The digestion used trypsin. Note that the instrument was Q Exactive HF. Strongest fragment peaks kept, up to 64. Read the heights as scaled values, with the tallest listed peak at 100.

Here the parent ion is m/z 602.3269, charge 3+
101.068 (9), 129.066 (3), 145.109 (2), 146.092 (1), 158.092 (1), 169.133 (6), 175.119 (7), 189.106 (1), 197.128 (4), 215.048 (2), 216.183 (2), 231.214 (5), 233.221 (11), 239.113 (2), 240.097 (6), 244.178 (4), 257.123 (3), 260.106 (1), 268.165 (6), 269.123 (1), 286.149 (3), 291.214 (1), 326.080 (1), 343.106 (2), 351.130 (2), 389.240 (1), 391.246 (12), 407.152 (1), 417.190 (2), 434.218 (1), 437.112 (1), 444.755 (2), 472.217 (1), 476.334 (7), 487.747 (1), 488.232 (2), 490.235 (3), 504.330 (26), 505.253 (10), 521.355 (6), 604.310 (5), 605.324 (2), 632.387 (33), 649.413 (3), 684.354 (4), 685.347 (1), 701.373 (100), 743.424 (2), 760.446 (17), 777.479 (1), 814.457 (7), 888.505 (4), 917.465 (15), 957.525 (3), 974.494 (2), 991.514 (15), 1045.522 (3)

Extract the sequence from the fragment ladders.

A neutral mass of 1803.959 Da follows from the precursor at m/z 602.3269 with charge 3+.

Here is the y series, read from the C-terminus and starting from water plus a proton (19.018):
y1 175.119: +156.101 = R
y3 434.218: +259.099 = a gap consistent with M + Q
y4 505.253: +71.035 = A
y6 701.373: +196.120 = a gap consistent with P + V
y7 814.457: +113.084 = L/I
y8 917.465: +103.008 = C
y9 1045.522: +128.057 = Q
Last y ion to MH+: 759.44 = an open gap

The b ions, taken from the N-terminus, build up from a proton (1.007):
b1 244.178: +243.171 = V with the terminal +144.10
b2 391.246: +147.068 = F
b3 504.330: +113.084 = L/I
b4 632.387: +128.057 = Q
b5 760.446: +128.059 = Q
b6 888.505: +128.059 = Q
b7 991.514: +103.009 = C

So far the sequence reads [+144.1021]-VFLQQQCL[gap 196.120]A[gap 259.099]R, with masses in place of the unread parts. Leu and Ile weigh the same, so both are written L.

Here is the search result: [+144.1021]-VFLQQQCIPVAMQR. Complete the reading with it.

196.120: PV, 196.121 by calculation
259.099: MQ, 259.099 by calculation
Total: 1803.961 Da calculated, 1803.959 Da from the precursor.

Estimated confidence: 99%
Fragment assignments: y6 at 701.373, b4 at 632.387, b3 at 504.330, b5 at 760.446, y8 at 917.465, b7 at 991.514, b2 at 391.246, y4 at 505.253, a3 at 476.334, y7 at 814.457, y1 at 175.119, internal-PVA at 268.165, internal-PV-28 at 169.133, b6 at 888.505, internal-PV at 197.128, y6-17 at 684.354, b1 at 244.178, y9 at 1045.522, internal-QQ at 257.123, y2-17 at 286.149, intact tag at 145.109, b5-17 at 743.424, b7-17 at 974.494, y3-17 at 417.190, y4-17 at 488.232, a1 at 216.183, y1-17 at 158.092, y3 at 434.218, internal-MQ at 260.106